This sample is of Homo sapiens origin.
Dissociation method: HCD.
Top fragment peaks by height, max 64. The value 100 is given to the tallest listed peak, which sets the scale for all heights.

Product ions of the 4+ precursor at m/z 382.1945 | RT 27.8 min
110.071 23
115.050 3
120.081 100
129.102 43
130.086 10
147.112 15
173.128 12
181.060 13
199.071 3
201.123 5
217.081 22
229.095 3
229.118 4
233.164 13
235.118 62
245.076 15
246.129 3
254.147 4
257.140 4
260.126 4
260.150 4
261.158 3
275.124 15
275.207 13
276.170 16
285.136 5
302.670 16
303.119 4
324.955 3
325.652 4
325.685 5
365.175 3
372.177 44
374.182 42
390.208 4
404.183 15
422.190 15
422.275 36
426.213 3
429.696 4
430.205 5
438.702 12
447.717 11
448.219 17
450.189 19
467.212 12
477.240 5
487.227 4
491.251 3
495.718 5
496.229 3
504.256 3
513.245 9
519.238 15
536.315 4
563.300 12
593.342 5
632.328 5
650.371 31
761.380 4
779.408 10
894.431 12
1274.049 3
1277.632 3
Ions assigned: 110.071 (immonium H) | 115.050 (internal GG) | 120.081 (immonium F) | 129.102 (y1-H2O) | 130.086 (y1-NH3) | 147.112 (y1) | 201.123 (internal LD-CO) | 217.081 (internal DE-CO) | 229.118 (internal LD) | 233.164 (internal FL-CO) | 235.118 (b2) | 245.076 (internal DE) | 257.140 (internal HF-CO) | 260.126 (b4 2+) | 260.150 (y4-NH3 2+) | 261.158 (internal FL) | 275.124 (internal HH) | 275.207 (y2) | 276.170 (internal FK) | 285.136 (internal HF) | 325.685 (y6 2+) | 365.175 (b6-H2O 2+) | 372.177 (b3) | 374.182 (b6 2+) | 390.208 (y7 2+) | 422.190 (internal HHF) | 422.275 (y3) | 429.696 (b7-H2O 2+) | 438.702 (b7 2+) | 447.717 (y8 2+) | 467.212 (b8 2+) | 491.251 (a4) | 495.718 (b9 2+) | 504.256 (y9 2+) | 513.245 (internal HFLD) | 519.238 (b4) | 536.315 (y4) | 593.342 (y5) | 632.328 (b5) | 761.380 (y7-H2O) | 779.408 (y7) | 894.431 (y8)
Rank 1: PHHFLDEGGNFKK
Match confidence: 0.99
PTMs: none
Formula: C70H100N20O19
Calculated mass: 1524.7474 Da
Matched intensity: 78%
Bonds covered: 11 of 12
Taxon: Homo sapiens
Neutral mass: 1524.749 Da
Residues whose order the peaks leave open: P1-H2